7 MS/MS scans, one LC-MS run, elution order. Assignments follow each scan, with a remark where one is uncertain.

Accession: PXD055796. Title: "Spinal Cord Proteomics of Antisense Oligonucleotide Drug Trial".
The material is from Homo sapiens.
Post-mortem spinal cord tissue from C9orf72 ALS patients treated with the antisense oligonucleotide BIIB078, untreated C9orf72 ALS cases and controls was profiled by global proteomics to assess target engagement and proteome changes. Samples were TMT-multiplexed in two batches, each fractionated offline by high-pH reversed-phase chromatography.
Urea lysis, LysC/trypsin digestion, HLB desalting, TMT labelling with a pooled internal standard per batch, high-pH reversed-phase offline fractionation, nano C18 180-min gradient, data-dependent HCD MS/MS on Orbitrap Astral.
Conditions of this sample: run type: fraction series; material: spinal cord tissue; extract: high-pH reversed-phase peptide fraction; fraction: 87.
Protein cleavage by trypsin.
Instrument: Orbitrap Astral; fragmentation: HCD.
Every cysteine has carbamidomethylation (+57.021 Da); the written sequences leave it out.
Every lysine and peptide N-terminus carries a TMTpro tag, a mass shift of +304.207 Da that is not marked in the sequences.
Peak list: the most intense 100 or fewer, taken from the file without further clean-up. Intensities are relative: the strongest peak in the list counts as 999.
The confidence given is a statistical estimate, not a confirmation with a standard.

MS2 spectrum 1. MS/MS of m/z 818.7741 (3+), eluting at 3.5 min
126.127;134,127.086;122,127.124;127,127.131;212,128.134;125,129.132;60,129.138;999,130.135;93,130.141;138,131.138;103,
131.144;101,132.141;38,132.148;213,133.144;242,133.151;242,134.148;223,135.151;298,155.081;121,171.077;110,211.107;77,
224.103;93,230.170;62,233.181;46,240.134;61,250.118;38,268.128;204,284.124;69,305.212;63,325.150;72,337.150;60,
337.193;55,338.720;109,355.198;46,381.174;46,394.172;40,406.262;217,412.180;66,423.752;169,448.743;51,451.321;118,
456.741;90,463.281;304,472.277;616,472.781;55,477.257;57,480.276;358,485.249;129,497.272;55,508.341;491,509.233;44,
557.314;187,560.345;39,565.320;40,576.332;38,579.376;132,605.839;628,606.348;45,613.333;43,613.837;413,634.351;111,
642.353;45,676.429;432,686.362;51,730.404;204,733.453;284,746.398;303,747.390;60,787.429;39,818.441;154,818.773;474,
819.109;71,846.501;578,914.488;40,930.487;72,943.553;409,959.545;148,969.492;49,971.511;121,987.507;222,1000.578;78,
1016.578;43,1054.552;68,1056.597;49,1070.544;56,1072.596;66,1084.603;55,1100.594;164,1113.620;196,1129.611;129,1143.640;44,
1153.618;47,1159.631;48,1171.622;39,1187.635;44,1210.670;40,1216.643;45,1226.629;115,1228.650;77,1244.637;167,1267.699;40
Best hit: TGP(ox)P(ox)GPSGISGPP(ox)GPP(ox)GPAGK
Reliability: 50%
Runners-up: TGPP(ox)GP(ox)SGISGPP(ox)GPP(ox)GPAGK (confidence 15%); anything else (confidence 35%)
The fragments leave the site open.
Precursor neutral mass: 2453.300 Da
Peak assignments (first sequence): reporter (129.138), y10++ (605.839), y7++ (472.277), y6 (846.501), y2 (508.341), precursor+++ (818.773), y4 (676.429), y7 (943.553), b2 (463.281), b5 (746.398), reporter (135.151), y5 (733.453), reporter (133.144), reporter (133.151), reporter (134.148), b8 (987.507), b1 (406.262), reporter (132.148), reporter (127.131), P(ox)GP internal (268.128), y9 (1113.620), y9++ (557.314), y6++ (423.752), b11 (1244.637), b9 (1100.594), reporter (130.141), reporter (126.127), y3 (579.376), reporter (127.124), reporter (128.134), GP-CO internal (127.086), GP internal (155.081), y1 (451.321), b11-H2O (1226.629), y11++ (634.351), GP(ox) internal (171.077), y4++ (338.720), reporter (131.138), reporter (131.144), reporter (130.135), y8 (1000.578), PP(ox) internal (211.107), GPP(ox)G internal (325.150), b7 (930.487), precursor+++ isotope (819.109), GP(ox)P(ox) internal (284.124), P(ox)GPSG internal (412.180), a9 (1072.596), cleaved tag (305.212), reporter (129.132), y7++ isotope (472.781), b8-H2O (969.492), a10 (1159.631), P(ox)P(ox)GP internal (381.174), PSGI internal (355.198), a11 (1216.643), b10 (1187.635), y10 (1210.670), y11 (1267.699), b3 (576.332), reporter (132.141)

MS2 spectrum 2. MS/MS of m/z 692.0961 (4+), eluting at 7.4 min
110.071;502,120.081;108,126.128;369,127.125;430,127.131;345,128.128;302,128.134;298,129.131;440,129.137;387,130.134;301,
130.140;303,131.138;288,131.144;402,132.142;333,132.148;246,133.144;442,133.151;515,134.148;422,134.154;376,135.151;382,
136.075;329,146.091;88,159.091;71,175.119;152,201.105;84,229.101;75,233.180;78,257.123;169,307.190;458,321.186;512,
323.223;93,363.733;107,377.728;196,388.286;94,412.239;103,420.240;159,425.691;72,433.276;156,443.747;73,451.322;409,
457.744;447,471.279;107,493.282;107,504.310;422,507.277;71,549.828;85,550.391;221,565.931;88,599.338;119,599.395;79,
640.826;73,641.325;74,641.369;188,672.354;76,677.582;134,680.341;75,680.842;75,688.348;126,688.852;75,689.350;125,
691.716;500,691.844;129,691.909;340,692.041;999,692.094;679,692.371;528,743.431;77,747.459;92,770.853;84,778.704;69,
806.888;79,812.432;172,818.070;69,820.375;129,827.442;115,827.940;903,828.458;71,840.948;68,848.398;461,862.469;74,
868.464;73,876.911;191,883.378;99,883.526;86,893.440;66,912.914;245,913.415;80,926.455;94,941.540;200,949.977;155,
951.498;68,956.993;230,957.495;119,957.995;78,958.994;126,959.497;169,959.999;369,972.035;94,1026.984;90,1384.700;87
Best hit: QAHLCVLASNCDEPMYVK + a sodium ion in place of a proton (+21.982 Da) (site open)
Reliability: 90%
From protein: Small ribosomal subunit protein eS12 (RPS12, P25398); Position in protein: 46-63; Precursor neutral mass: 2764.355 Da
Peak assignments: precursor++++ (692.094), reporter (133.151), b3++ (321.186), H immonium (110.071), b12++ (848.398), b5++ (457.744), reporter (133.144), reporter (129.131), reporter (127.125), reporter (134.148), b2 (504.310), y1 (451.322), reporter (131.144), reporter (129.137), reporter (135.151), reporter (134.154), reporter (126.128), reporter (127.131), reporter (132.142), Y immonium (136.075), reporter (130.140), reporter (128.128), reporter (130.134), reporter (128.134), reporter (131.138), reporter (132.148), b13++ (912.914), y2 (550.391), y5 (941.540), b4++ (377.728), y12++ (876.911), b3 (641.369), b1 (433.276), y11++ (820.375), b8++ (599.338), y5++ (471.279), y13++ (926.455), b15++ (1026.984), b13++ isotope (913.415), b6++ (507.277)

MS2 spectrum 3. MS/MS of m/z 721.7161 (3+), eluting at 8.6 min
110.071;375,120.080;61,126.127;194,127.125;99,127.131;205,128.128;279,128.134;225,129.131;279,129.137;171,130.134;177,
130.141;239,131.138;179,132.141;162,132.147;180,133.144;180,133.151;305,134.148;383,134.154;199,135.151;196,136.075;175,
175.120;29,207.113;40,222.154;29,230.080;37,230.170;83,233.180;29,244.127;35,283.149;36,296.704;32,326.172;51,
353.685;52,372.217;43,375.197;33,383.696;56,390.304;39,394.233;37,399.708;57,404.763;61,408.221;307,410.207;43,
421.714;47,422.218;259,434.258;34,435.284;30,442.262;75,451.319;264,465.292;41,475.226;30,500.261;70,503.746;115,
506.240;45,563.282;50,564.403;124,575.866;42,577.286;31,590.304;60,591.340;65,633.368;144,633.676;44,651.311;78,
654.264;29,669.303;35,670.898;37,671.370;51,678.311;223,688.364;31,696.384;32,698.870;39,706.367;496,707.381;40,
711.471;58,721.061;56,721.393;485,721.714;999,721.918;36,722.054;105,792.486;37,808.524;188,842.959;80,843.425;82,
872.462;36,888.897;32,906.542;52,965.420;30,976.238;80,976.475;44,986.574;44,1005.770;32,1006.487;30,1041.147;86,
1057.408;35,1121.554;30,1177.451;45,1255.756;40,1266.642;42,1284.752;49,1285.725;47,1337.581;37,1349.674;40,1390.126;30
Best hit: ATNDHYFSDPFLK
Reliability: 99%
Modified residues: only the fixed ones; Precursor mass error: -1.3 ppm; From protein: Serum paraoxonase/arylesterase 2 (PON2, Q15165); Position in protein: 179-191; Precursor neutral mass: 2162.126 Da
Peak assignments: precursor+++ (721.714), b4 (706.367), reporter (134.148), H immonium (110.071), reporter (133.151), reporter (129.131), reporter (128.128), y1 (451.319), b5++ (422.218), reporter (130.141), reporter (128.134), b9++ (678.311), reporter (127.131), reporter (134.154), reporter (135.151), reporter (126.127), y4 (808.524), reporter (133.144), reporter (132.147), reporter (131.138), reporter (130.134), Y immonium (136.075), reporter (129.137), reporter (132.141), y2 (564.403), b6++ (503.746), precursor+++ isotope (722.054), reporter (127.125), b5 (843.425), b3 (591.340), F immonium (120.080), y4++ (404.763), y3 (711.471), b9-H2O++ (669.303), b7++ (577.286), b4-H2O (688.364), b6 (1006.487)

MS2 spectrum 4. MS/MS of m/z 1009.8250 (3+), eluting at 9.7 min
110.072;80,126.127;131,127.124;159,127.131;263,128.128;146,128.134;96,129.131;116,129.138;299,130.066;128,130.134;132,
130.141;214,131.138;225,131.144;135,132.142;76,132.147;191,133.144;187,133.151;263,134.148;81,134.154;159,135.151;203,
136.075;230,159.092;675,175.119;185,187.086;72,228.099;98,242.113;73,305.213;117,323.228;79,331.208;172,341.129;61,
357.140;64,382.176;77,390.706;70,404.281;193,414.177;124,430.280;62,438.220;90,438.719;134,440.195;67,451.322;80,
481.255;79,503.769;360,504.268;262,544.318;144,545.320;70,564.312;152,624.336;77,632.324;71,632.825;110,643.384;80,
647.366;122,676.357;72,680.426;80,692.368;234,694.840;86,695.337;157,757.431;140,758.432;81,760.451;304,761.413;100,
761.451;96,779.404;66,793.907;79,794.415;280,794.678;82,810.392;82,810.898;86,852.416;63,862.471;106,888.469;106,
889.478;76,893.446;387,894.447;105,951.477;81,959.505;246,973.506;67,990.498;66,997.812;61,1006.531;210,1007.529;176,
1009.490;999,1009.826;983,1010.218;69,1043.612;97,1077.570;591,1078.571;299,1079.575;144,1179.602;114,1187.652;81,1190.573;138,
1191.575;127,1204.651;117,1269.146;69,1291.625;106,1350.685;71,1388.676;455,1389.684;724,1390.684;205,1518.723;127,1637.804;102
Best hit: VCQSNLAWSGTEPTCAAMNVNVGVR via the M+2 peak
Reliability: 99%
Modified residues: only the fixed ones; From protein: Sushi repeat-containing protein SRPX (SRPX, P78539); Position in protein: 303-327; Precursor neutral mass: 3026.453 Da (M+2 peak)
Peak assignments: b10-H2O (1389.684), W immonium (159.092), b7 (1077.570), y13 (1388.676), b5 (893.446), reporter (129.138), b7 isotope (1078.571), reporter (127.131), reporter (133.151), y9 (959.505), b3 (692.368), reporter (131.138), reporter (130.141), b6 (1006.531), b10-H2O isotope (1390.684), reporter (135.151), b1 (404.281), reporter (132.147), reporter (133.144), y1 (175.119), b6 isotope (1007.529), y3 (331.208), reporter (127.124), reporter (134.154), y13++ isotope (695.337), b2 (564.312), reporter (128.128), b7 2nd isotope (1079.575), y5 (544.318), y7 (757.431), y11 (1190.573), reporter (131.144), reporter (130.134), reporter (126.127), y11 isotope (1191.575), cleaved tag (305.213), reporter (129.131), y12 (1291.625), y8 (888.469), b5 isotope (894.447), b12 (1637.804), reporter (128.134), y13++ (694.840), y7 isotope (758.432), reporter (134.148), y6 (643.384), reporter (132.142), y8 isotope (889.478), b9 (1350.685), y5 isotope (545.320), b4 (779.404), y4 (430.280)

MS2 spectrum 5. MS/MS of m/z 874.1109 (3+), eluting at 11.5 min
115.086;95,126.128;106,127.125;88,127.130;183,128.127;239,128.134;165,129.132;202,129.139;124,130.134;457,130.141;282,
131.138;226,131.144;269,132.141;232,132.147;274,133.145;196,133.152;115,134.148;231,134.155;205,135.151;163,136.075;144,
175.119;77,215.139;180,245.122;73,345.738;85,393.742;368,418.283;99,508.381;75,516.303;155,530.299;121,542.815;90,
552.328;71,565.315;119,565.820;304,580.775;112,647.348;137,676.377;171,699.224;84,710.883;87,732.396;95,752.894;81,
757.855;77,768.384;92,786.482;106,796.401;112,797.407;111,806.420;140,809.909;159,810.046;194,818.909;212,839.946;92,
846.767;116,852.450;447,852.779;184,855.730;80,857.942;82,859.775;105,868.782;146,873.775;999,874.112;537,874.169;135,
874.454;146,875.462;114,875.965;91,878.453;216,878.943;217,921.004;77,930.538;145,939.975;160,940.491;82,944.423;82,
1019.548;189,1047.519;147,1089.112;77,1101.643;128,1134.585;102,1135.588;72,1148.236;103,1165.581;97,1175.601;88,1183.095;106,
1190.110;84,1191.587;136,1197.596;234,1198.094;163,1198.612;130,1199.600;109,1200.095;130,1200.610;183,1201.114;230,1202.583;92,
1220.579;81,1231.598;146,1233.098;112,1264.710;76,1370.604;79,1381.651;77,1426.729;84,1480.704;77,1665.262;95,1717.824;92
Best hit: LRPDANSAYQDTLEFLM(ox)ASR via the M+2 peak
Reliability: 40%
Runners-up: anything else (confidence 60%)
Precursor neutral mass: 2619.311 Da (M+2 peak)
Peak assignments: reporter (130.134), b4++ (393.742), b8++ isotope (565.820), reporter (130.141), reporter (132.147), reporter (131.144), reporter (128.127), reporter (132.141), reporter (134.148), reporter (131.138), b12++ (818.909), reporter (134.155), reporter (129.132), reporter (133.145), y9-CH4SO (1019.548), reporter (127.130), y6-CH4SO (676.377), reporter (128.134), reporter (135.151), b14++ (939.975), b12-H2O++ (809.909), Y immonium (136.075), reporter (129.139), b8++ (565.315), reporter (133.152), reporter (126.128), b4 (786.482), b17-H2O++ (1134.585), b11++ (768.384), reporter (127.125), b10++ (710.883), y1 (175.119), y2-NH3 (245.122)

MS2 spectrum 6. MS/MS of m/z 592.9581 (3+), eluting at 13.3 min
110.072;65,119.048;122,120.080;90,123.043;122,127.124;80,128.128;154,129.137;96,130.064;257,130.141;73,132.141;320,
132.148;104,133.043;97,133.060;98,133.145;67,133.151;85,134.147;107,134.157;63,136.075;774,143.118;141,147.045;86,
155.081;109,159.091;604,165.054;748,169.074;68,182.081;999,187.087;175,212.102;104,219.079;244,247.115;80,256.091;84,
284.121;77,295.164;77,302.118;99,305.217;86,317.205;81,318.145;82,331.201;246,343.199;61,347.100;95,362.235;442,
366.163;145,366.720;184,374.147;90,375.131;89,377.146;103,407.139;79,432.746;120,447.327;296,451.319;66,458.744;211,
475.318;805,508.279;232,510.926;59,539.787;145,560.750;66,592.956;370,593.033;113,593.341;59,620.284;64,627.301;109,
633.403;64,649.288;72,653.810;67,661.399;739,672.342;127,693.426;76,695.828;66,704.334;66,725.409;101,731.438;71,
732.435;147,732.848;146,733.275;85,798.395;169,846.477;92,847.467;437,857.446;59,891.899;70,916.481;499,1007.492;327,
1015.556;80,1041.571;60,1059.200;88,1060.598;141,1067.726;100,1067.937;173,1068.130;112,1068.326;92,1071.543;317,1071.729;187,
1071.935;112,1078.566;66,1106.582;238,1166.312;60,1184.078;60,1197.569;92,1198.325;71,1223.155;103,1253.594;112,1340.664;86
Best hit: GLWADCVM(ox)ATGLY
Reliability: 99%
Modified residues: oxidation on M8; Precursor mass error: -1.3 ppm; From protein: Claudin-11 (CLDN11, O75508); Position in protein: 51-63; Precursor neutral mass: 1775.852 Da
Peak assignments: y1 (182.081), b2 (475.318), Y immonium (136.075), b3 (661.399), W immonium (159.091), b1 (362.235), b5 (847.467), precursor+++ (592.956), b6 (1007.492), reporter (132.141), a2 (447.327), reporter (128.128), b4 (732.435), b8 (1253.594), reporter (134.147), reporter (132.148), M(ox)ATG internal (377.146), C(cam) immonium (133.043), reporter (129.137), ADC internal (347.100), DCV internal (375.131), reporter (133.151), VM(ox)A internal (318.145), reporter (127.124), CVM(ox) internal (407.139), y2 (295.164), reporter (130.141), reporter (133.145), a3 (633.403), reporter (134.157), ATGL internal (343.199)

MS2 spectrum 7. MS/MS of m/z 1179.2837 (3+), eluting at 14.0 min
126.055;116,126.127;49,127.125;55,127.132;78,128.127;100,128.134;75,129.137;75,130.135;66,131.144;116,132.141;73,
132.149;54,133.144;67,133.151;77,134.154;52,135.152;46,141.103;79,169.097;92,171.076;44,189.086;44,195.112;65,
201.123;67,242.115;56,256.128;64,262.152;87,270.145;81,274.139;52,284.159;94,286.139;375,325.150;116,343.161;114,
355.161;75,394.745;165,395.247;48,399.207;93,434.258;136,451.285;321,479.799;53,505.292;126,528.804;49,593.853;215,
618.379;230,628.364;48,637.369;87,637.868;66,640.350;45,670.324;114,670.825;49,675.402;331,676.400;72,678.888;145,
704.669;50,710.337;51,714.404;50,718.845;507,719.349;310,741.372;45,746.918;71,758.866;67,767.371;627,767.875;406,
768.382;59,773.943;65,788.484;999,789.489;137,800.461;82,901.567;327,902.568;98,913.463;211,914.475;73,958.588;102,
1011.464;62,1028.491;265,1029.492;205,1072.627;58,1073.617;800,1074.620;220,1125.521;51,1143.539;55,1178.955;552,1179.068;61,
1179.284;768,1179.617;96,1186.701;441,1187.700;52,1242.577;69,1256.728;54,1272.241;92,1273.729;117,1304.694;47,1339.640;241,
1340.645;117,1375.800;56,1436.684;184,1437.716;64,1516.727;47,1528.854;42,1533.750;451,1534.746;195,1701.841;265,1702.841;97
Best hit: EALGIIGDISTATVSTPAPPPVDDSWIQHSR via the M+1 peak
Reliability: 99%
Modified residues: only the fixed ones; From protein: Dynamin-3 (DNM3, Q9UQ16); Position in protein: 737-767; Precursor neutral mass: 3534.829 Da (M+1 peak)
Peak assignments: b5 (788.484), b8 (1073.617), precursor+++ isotope (1179.284), y13++ (767.371), precursor+++ (1178.955), y12++ (718.845), y13 (1533.750), b9 (1186.701), y13++ isotope (767.875), IGD internal (286.139), b4 (675.402), b6 (901.567), y12++ isotope (719.349), y8 (1028.491), y15 (1701.841), y11 (1339.640), b3 (618.379), b8 isotope (1074.620), y7 (913.463), y8 isotope (1029.492), y13 isotope (1534.746), y12 (1436.684), b5 isotope (789.489), b1 (434.258), b2 (505.292), y11 isotope (1340.645), b10 (1273.729), reporter (131.144), y11++ (670.324), b7 (958.588), reporter (128.127), b6 isotope (902.568), y15 isotope (1702.841), precursor+++ 2nd isotope (1179.617), y3 (399.207), PA internal (169.097), y2 (262.152), TPA internal (270.145), PA-CO internal (141.103), reporter (127.132), reporter (133.151), reporter (129.137), reporter (128.134), reporter (132.141), b4 isotope (676.400), y10 (1242.577), y13-NH3++ (758.866), IS internal (201.123), reporter (133.144), reporter (130.135), PP internal (195.112), TAT-H2O internal (256.128), y8-NH3 (1011.464), y13++ 2nd isotope (768.382), y9 (1143.539), reporter (127.125), reporter (132.149), reporter (134.154), b9 isotope (1187.700), TAT internal (274.139), y9-H2O (1125.521), y12-NH3++ (710.337), reporter (126.127), y11++ isotope (670.825), y13-NH3 (1516.727), reporter (135.152), y5 (640.350), ST internal (189.086), ST-H2O internal (171.076), b13-H2O (1528.854)